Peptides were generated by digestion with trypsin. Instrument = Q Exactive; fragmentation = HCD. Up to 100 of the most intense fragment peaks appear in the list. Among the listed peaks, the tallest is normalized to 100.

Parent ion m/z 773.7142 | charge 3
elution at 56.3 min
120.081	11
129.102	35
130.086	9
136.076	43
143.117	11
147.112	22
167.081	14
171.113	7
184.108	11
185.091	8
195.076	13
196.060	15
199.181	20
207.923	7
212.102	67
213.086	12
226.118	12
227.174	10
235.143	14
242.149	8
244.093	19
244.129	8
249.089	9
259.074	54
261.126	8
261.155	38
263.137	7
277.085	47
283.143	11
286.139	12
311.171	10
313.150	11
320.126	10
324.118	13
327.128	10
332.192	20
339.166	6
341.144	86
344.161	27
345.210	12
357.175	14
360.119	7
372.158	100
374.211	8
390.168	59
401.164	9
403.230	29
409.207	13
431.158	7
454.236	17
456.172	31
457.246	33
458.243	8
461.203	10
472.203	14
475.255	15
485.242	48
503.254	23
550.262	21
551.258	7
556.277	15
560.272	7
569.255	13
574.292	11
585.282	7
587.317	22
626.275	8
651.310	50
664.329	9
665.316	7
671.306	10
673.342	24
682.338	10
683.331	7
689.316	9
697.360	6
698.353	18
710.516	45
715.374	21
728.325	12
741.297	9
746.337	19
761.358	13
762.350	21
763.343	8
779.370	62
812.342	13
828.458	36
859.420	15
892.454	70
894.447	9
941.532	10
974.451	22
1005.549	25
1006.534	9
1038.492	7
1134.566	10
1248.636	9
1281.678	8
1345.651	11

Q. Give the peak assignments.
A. y1 +K (147.112), y2 +N (261.155), y3 +A (332.192), y4 +A (403.230), y5 +M(+15.99) (550.262), y6 +T (651.310), y7 +Q (779.370), y8 +L (892.454), y9 +L (1005.549), y10 +E (1134.566), y11 +N (1248.636), y12++ +P (673.342), b2 +EM(+15.99) (277.085), b3 +L (390.168), b4 +I (503.254), b5 +A (574.292), b6 +D (689.316), b7 +G (746.337), b8 +I (859.420), b9 +D (974.451), y1-H2O (129.102), y1-NH3 (130.086), y2-NH3 (244.129), y6-CH4SO (587.317), y7-CH4SO (715.374), y7-H2O (761.358), y7-NH3 (762.350), y8-CH4SO (828.458), y12-CH4SO (1281.678), y12-H2O++ (664.329), b2-CH4SO (213.086), b2-H2O (259.074), b3-H2O (372.158), b4-H2O (485.242), b5-H2O (556.277), b6-H2O (671.306), b7-CH4SO (682.338), b7-H2O (728.325), a2 (249.089), a4 (475.255), internal GI-CO (143.117), internal GI (171.113), internal PN-CO (184.108), internal LI-CO (199.181), internal PN (212.102), internal LI (227.174), internal LQ (242.149), internal NE (244.093), internal M(+15.99)L (261.126), internal DGI (286.139), internal TM(+15.99)A (320.126), internal DPN (327.128), internal NEL-H2O (339.166), internal PNE (341.144), internal NEL (357.175), internal M(+15.99)LI (374.211), internal DGID (401.164), internal DPNE (456.172)

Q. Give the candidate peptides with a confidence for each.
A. EM(+15.99)LIADGIDPNELLQTM(+15.99)AANK - 0.99